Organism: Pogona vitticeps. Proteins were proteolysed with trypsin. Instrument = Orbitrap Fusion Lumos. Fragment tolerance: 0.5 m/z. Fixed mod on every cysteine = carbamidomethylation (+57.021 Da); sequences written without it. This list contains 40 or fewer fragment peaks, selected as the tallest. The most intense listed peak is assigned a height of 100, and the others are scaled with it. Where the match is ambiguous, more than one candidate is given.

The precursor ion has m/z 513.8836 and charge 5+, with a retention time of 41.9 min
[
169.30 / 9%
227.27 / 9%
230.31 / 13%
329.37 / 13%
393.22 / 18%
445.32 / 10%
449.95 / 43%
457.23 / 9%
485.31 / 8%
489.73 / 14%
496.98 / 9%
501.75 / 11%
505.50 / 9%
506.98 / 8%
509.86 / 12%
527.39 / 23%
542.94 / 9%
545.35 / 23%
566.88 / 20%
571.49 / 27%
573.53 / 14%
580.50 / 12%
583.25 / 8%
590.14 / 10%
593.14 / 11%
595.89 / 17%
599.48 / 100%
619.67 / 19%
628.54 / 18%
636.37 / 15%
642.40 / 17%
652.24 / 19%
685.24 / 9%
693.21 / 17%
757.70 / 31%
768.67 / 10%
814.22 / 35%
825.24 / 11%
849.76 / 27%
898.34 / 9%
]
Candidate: TQVSEPEPAIETHTSTRKTVLIK (probable)
Calculated mass: 2564.3810 Da
Error: +0.2 ppm
Share of listed intensity explained: 43%
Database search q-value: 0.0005
From protein: Peripherin isoform X1 (PRPH, A0ABM5FNU1)
Precursor neutral mass: 2564.382 Da
Order not shown by the fragments: T1-Q2, S4-E5, P6-E7, T12-K18, T19-K23
What each peak is: 573.53 -> y5; 693.21 -> y12++; 757.70 -> y13++; 814.22 -> y14++; 849.76 -> y15++; 898.34 -> y16++; 599.48 -> y16+++; 230.31 -> b2; 329.37 -> b3; 545.35 -> b5; 527.39 -> b5-H2O